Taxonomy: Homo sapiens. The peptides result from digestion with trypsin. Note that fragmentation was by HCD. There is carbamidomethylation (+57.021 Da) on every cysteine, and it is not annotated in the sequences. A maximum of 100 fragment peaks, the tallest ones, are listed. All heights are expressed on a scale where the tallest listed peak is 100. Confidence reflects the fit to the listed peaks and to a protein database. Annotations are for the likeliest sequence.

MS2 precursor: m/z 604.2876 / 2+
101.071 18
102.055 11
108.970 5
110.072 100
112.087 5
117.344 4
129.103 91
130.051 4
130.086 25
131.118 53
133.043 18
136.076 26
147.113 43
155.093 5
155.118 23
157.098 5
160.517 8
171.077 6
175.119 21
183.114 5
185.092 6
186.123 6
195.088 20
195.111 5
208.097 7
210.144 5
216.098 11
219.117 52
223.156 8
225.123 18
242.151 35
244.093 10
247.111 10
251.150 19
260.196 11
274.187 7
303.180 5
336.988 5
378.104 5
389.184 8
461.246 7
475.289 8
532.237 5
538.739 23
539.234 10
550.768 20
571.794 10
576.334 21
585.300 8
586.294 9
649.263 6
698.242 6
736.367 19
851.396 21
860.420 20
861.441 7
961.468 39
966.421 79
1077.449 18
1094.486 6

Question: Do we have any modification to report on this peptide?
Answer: No, there is none to report.

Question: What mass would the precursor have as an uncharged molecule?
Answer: 1206.561 Da, obtained as 2 × (m/z − 1.00728).

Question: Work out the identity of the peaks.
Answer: 147.113 is y1 | 260.196 is y2 | 475.289 is y4 | 576.334 is y5 | 736.367 is y6 | 851.396 is y7 | 966.421 is y8 | 1094.486 is y9 | 242.151 is b2 | 129.103 is y1-H2O | 130.086 is y1-NH3 | 1077.449 is y9-NH3 | 538.739 is y9-H2O(2+) | 539.234 is y9-NH3(2+) | 225.123 is b2-NH3 | 101.071 is Imm-Q | 133.043 is Imm-C(cam)

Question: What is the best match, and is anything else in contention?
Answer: IQDDCTSQIK 99%

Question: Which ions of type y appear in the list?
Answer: y1, y2, y4, y5, y6, y7, y8 and y9.

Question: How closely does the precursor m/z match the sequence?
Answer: From the calculated m/z, 604.2848, an error of +4.6 ppm follows.

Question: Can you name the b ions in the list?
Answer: b2.